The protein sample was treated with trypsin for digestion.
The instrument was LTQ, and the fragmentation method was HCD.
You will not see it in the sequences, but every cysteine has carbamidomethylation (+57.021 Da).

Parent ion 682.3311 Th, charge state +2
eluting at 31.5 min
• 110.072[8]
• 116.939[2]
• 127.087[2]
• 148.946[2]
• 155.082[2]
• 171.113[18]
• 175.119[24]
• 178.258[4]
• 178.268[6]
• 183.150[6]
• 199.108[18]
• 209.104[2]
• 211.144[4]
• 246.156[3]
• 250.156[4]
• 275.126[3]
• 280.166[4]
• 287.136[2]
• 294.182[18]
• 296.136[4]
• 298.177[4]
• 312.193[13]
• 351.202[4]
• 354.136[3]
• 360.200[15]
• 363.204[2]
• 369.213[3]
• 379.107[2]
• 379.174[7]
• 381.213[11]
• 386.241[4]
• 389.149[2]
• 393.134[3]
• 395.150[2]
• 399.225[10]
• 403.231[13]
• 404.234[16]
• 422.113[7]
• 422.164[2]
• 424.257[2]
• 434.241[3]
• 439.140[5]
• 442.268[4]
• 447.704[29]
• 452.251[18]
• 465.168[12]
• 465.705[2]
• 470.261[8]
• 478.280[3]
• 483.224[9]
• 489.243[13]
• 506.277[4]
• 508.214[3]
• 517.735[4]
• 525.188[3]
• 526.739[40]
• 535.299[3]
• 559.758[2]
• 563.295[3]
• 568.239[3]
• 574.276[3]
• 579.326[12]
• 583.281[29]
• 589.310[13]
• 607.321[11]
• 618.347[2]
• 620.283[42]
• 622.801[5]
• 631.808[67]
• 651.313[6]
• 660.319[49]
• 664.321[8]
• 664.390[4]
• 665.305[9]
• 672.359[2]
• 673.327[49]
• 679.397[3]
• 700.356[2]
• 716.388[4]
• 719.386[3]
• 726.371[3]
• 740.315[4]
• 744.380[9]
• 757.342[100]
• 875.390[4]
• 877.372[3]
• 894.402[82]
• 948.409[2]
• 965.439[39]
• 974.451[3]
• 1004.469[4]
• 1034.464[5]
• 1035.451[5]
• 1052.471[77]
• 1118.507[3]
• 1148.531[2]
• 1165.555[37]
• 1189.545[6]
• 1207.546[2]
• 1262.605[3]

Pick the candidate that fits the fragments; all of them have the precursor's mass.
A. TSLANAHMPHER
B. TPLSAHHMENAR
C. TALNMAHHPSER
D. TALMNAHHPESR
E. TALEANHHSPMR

Best fit: B
Matched b and y ion counts: 4 for A, 27 for B, 4 for C, 4 for D and 4 for E.

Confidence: high
Interpreted peaks: 110.072 [immonium H]; 171.113 [a2]; 175.119 [y1]; 183.150 [internal-PL-CO]; 199.108 [b2]; 209.104 [internal-AH]; 211.144 [internal-PL]; 246.156 [y2]; 275.126 [internal-HH]; 280.166 [internal-PLS-H2O]; 294.182 [b3-H2O]; 296.136 [internal-SAH]; 298.177 [internal-PLS]; 312.193 [b3]; 360.200 [y3]; 369.213 [internal-PLSA]; 379.174 [y6²⁺]; 381.213 [b4-H2O]; 399.225 [b4]; 442.268 [a5]; 447.704 [y7²⁺]; 452.251 [b5-H2O]; 470.261 [b5]; 483.224 [y8²⁺]; 489.243 [y4]; 506.277 [internal-PLSAH]; 517.735 [y9-H2O²⁺]; 526.739 [y9²⁺]; 559.758 [b10²⁺]; 574.276 [y10-H2O²⁺]; 579.326 [a6]; 583.281 [y10²⁺]; 589.310 [b6-H2O]; 607.321 [b6]; 620.283 [y5]; 622.801 [y11-H2O²⁺]; 631.808 [y11²⁺]; 673.327 [parent-H2O²⁺]; 716.388 [a7]; 726.371 [b7-H2O]; 740.315 [y6-NH3]; 744.380 [b7]; 757.342 [y6]; 877.372 [y7-NH3]; 894.402 [y7]; 948.409 [y8-NH3]; 965.439 [y8]; 1004.469 [b9]; 1034.464 [y9-H2O]; 1035.451 [y9-NH3]; 1052.471 [y9]; 1118.507 [b10]; 1148.531 [y10-NH3]; 1165.555 [y10]; 1189.545 [b11]; 1262.605 [y11]